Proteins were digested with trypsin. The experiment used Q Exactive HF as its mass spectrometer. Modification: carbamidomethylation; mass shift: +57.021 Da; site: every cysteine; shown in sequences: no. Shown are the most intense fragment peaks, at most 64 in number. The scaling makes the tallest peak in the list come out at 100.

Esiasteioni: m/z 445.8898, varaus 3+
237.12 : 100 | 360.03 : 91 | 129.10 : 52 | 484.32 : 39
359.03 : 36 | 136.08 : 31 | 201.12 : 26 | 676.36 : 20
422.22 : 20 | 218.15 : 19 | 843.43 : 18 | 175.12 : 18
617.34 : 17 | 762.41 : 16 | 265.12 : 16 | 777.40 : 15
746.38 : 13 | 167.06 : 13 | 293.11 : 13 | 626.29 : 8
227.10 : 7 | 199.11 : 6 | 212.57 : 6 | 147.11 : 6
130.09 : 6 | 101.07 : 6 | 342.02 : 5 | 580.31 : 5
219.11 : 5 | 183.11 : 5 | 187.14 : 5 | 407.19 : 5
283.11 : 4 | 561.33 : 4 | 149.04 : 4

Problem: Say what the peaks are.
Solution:
147.11 y1 +K
218.15 y2 +A
617.34 y6
746.38 y7 +E
843.43 y8 +P
422.22 y8++
265.12 b2 +TY
129.10 y1-H2O
130.09 y1-NH3
201.12 y2-NH3
237.12 a2
199.11 internal PE-CO
227.10 internal PE
293.11 internal YE
626.29 internal PEAGRD
136.08 immonium Y

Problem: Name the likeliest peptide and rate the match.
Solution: TYEVPEAGRDAK
Match probability: 99%
Could also be: nothing close